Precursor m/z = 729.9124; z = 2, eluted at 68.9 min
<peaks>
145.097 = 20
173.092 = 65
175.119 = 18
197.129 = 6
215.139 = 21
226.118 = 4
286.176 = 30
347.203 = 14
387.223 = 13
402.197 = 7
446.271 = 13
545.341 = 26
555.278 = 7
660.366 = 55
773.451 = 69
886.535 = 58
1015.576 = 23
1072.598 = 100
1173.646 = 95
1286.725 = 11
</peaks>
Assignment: TALTGQ(deam)Q(deam)SAVLLVR (strong, 90%)
Calculated mass: 1457.8090 Da | Matched intensity: 71% | Cleavages seen: 6 of 13
Marked peaks: 175.119 -> y1, 886.535 -> y8, 1015.576 -> y9, 1072.598 -> y10, 1173.646 -> y11, 1286.725 -> y12, 173.092 -> b2, 286.176 -> b3, 387.223 -> b4, 555.278 -> b6-H2O, 145.097 -> a2, 197.129 -> internal LT-H2O, 215.139 -> internal LT

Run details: Ancient dental calculus from individuals of the western Eurasian steppe, from the Eneolithic to the Late Bronze Age, was analysed by shotgun palaeoproteomics. The aim was to detect dietary milk proteins and their animal source, and to test whether dairying began at the start of the Early Bronze Age. Each run is one individual's calculus extract. Recorded for this sample: organism: Homo sapiens; material: dental calculus (ancient). Peptides were generated by digestion with trypsin. MS/MS acquired on Q Exactive HF.